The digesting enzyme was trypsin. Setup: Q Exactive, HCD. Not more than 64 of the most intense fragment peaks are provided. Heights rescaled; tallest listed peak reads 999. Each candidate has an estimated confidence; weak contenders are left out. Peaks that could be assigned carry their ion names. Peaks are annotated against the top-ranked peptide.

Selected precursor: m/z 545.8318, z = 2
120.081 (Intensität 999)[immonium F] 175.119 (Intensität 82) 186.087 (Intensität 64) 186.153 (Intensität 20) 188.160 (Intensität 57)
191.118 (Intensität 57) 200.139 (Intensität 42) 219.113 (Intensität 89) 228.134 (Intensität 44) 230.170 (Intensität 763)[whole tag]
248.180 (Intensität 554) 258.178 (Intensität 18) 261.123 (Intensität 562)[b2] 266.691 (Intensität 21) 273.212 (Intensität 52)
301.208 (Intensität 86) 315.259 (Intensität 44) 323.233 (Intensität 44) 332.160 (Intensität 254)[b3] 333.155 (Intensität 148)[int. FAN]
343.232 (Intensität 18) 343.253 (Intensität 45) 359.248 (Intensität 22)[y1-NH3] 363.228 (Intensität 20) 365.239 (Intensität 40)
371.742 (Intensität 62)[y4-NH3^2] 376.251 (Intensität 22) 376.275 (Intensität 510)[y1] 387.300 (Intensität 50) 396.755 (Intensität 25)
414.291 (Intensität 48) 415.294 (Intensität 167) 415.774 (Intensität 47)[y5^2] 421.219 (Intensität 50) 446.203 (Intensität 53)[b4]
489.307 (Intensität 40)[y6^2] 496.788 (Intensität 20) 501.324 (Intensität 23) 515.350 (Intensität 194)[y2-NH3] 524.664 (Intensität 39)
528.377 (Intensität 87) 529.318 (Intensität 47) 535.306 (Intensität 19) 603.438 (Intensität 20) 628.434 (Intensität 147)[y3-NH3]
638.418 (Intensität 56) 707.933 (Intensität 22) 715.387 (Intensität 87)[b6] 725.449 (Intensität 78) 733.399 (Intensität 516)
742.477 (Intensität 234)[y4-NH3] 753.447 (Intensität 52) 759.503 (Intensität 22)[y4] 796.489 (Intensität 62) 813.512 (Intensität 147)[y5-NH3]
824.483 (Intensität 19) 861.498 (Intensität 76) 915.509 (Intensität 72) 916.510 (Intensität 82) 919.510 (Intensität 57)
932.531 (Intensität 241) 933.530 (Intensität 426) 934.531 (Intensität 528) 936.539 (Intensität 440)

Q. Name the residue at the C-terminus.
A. It is lysine (K).

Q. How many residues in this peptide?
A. Residues: 7.

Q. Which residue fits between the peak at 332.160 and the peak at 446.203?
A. Taking the difference yields 114.043, in agreement with asparagine (N), residue mass 114.043.

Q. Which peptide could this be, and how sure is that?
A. {"[+42.0106]-AFANLRK[+229.1629]": 0.98}

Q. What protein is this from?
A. D-3-phosphoglycerate dehydrogenase (PHGDH, O43175), residues 2 to 8.

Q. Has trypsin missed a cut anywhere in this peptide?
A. Uncut after R6; total 1.

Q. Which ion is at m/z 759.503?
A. The peak at m/z 759.503 is the ion y4, which here means the last 4 residues (NLRK), charge 1+.